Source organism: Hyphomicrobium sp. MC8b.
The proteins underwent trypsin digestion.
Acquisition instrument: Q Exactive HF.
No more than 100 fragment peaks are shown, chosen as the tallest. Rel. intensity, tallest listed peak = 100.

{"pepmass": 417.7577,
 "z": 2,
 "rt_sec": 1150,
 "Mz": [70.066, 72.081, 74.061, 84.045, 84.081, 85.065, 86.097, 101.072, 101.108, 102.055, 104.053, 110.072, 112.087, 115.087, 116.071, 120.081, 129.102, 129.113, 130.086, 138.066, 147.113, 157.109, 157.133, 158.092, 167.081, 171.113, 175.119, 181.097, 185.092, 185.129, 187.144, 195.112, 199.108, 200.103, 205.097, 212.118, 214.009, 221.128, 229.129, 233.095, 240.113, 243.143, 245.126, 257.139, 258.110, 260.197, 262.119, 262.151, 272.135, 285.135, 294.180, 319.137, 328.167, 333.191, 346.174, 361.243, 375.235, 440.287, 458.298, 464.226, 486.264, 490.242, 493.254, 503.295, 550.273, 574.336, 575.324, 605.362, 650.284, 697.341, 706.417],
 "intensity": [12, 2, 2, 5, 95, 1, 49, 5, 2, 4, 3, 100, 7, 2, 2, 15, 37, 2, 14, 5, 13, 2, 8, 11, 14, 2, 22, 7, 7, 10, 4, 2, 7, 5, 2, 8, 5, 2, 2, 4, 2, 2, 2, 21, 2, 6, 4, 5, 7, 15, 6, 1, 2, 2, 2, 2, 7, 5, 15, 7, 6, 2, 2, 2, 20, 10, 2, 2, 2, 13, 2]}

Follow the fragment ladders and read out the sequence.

The neutral mass of the precursor (m/z 417.7577, 2+) is 833.501 Da.

We read the y series from the C-terminus, starting from water plus a proton (19.018):
y1 147.113: +128.095 = K
y2 260.197: +113.084 = L/I
y3 361.243: +101.046 = T
y4 458.298: +97.055 = P
y5 605.362: +147.064 = F
y6 706.417: +101.055 = T
Final y -> MH+: 128.09 = K

The peptide that matches is KTFPTLK, with a calculated mass of 833.501 Da. The masses do not tell L from I, so that choice is not read from the ladders.

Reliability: 0.99
Annotated peaks: y1 at 147.113; y2 at 260.197; y3 at 361.243; y4 at 458.298; y5 at 605.362; y6 at 706.417; b5 at 575.324; y1-H2O at 129.102; y1-NH3 at 130.086; y4-H2O at 440.287; y5-H2O 2+ at 294.180; b4-NH3 2+ at 229.129; a1 at 101.108; int(TFP-H2O) at 328.167; int(TFP) at 346.174; immonium P at 70.066; immonium T at 74.061; immonium K-NH3 at 84.081; immonium L/I at 86.097; immonium F at 120.081